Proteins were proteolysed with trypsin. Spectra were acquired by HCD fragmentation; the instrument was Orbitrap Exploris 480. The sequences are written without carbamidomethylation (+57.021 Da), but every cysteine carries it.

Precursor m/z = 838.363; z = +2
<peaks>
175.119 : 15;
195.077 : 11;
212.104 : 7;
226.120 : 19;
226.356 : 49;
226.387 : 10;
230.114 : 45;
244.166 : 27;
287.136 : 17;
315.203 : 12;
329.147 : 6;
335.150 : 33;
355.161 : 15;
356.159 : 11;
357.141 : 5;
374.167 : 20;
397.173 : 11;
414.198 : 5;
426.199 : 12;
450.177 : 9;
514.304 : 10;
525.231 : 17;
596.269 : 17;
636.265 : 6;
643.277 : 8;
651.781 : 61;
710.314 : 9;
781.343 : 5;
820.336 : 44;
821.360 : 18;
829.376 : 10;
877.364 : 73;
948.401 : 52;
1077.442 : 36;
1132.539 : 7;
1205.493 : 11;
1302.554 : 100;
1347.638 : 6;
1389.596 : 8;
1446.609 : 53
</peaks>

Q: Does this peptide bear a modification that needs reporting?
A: None.

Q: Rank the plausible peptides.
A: TQGSPQEAGPSWDCR (99%)

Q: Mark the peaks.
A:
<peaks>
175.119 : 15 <y1>;
195.077 : 11 <?>;
212.104 : 7 <b2-H2O>;
226.120 : 19 <internal-PQ>;
226.356 : 49 <?>;
226.387 : 10 <?>;
230.114 : 45 <b2>;
244.166 : 27 <?>;
287.136 : 17 <b3>;
315.203 : 12 <?>;
329.147 : 6 <internal-QEA>;
335.150 : 33 <y2>;
355.161 : 15 <internal-PQE>;
356.159 : 11 <b4-H2O>;
357.141 : 5 <b4-NH3>;
374.167 : 20 <b4>;
397.173 : 11 <?>;
414.198 : 5 <?>;
426.199 : 12 <internal-PQEA>;
450.177 : 9 <y3>;
514.304 : 10 <?>;
525.231 : 17 <?>;
596.269 : 17 <?>;
636.265 : 6 <?>;
643.277 : 8 <?>;
651.781 : 61 <y11^2+>;
710.314 : 9 <b7-H2O>;
781.343 : 5 <b8-H2O>;
820.336 : 44 <y6>;
821.360 : 18 <?>;
829.376 : 10 <?>;
877.364 : 73 <y7>;
948.401 : 52 <y8>;
1077.442 : 36 <y9>;
1132.539 : 7 <?>;
1205.493 : 11 <y10>;
1302.554 : 100 <y11>;
1347.638 : 6 <?>;
1389.596 : 8 <y12>;
1446.609 : 53 <y13>
</peaks>

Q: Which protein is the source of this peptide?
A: Pleckstrin homology domain-containing family G member 5 (PLEKHG5, O94827), residues 916 to 930.

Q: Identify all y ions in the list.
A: y1, y2, y3, y6, y7, y8, y9, y10, y11, y12 and y13.